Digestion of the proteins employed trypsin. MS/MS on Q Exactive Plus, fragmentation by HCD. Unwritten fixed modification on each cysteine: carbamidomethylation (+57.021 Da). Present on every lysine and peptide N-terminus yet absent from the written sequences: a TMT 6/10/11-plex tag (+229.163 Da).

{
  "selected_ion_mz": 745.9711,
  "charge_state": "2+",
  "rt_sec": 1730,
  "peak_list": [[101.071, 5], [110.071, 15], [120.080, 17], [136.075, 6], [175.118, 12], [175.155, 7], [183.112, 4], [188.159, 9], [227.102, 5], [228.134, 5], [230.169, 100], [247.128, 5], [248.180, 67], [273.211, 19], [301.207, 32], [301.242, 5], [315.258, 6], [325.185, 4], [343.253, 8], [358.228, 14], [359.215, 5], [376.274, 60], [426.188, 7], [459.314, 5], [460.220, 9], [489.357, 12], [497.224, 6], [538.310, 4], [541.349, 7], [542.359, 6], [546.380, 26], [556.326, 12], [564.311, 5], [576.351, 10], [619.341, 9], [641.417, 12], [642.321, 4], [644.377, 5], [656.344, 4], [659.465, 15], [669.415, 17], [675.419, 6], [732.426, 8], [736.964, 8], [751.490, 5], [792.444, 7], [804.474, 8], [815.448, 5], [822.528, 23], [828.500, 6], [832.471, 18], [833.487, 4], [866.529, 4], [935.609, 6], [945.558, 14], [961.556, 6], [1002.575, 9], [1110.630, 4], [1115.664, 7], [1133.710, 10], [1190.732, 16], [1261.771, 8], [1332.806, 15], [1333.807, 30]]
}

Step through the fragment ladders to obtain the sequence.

The precursor has m/z 745.9711 and charge 2+, which gives a neutral mass of 1489.928 Da.

y series read C-terminus first; origin at water plus a proton (19.018):
y1 376.274: +357.256 = K(+229.16)
y2 489.357: +113.083 = L/I
y3 546.380: +57.023 = G
y4 659.465: +113.085 = L/I
y5 822.528: +163.063 = Y
y6 935.609: +113.081 = L/I
y8 1133.710: +198.101 = possibly P + T (order not shown)
y9 1190.732: +57.022 = G
Remainder from the last y ion to MH+: 300.20 = A with the terminal +229.16

b ladder from the N-terminus, baseline proton = 1.007:
b1 301.207: +300.200 = A with the terminal +229.16
b2 358.228: +57.021 = G
b4 556.326: +198.098 = possibly P + T (order not shown)
b5 669.415: +113.089 = L/I
b6 832.471: +163.056 = Y
b7 945.558: +113.087 = L/I
b8 1002.575: +57.017 = G
b9 1115.664: +113.089 = L/I
Step from the last b ion to MH+ less water: 357.26 = K(+229.16)

Together the steps give AG[198.098]LYLGLK, with each open stretch written as its mass. Leu and Ile weigh the same, so both are written L.

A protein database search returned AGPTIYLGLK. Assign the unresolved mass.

The gap of 198.098 is PT, calculated 198.100.
Whole peptide: calculated 1489.927 Da, measured 1489.928.

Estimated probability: 99%
Peak labels: 136.075 immonium Y; 230.169 whole tag; 273.211 a1; 301.207 b1; 358.228 b2; 376.274 y1; 489.357 y2; 546.380 y3; 556.326 b4; 641.417 a5; 659.465 y4; 669.415 b5; 736.964 p-H2O 2+; 804.474 a6; 822.528 y5; 832.471 b6; 935.609 y6; 945.558 b7; 1002.575 b8; 1115.664 b9; 1133.710 y8; 1190.732 y9